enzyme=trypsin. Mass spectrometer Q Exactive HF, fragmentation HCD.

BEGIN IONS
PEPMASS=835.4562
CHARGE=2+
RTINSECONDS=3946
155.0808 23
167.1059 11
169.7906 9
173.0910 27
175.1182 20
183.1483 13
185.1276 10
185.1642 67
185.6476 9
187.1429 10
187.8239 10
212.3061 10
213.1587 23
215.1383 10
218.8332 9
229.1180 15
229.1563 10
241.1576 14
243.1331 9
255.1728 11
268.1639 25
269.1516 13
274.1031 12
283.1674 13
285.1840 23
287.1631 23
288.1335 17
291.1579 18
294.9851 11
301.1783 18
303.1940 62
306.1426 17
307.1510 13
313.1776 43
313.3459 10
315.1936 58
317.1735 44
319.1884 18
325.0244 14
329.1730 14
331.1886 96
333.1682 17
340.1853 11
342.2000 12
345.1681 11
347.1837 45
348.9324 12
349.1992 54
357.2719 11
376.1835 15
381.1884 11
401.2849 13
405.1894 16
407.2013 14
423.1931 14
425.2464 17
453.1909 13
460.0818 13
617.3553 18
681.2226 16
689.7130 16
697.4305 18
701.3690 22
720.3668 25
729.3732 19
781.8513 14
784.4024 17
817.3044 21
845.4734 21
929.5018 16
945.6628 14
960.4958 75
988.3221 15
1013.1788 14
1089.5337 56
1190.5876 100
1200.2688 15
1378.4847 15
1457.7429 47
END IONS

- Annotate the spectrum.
  - 175.1182: y1
- 401.2849: y3
- 617.3553: y5
- 845.4734: y7
- 960.4958: y8
- 1089.5337: y9
- 1190.5876: y10
- 1457.7429: y13
- 729.3732: y13^2
- 213.1587: b2
- 720.3668: y13-H2O^2
- 185.1642: a2
- 268.1639: int(GPL)

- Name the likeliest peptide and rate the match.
  LVGPLTQ[Deamidated]N[Deamidated]EVSELIR
Reliability: 0.99

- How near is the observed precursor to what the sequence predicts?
  The theoretical value, m/z 835.4540, yields a relative error of +2.7 ppm.

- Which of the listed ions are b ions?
  b2.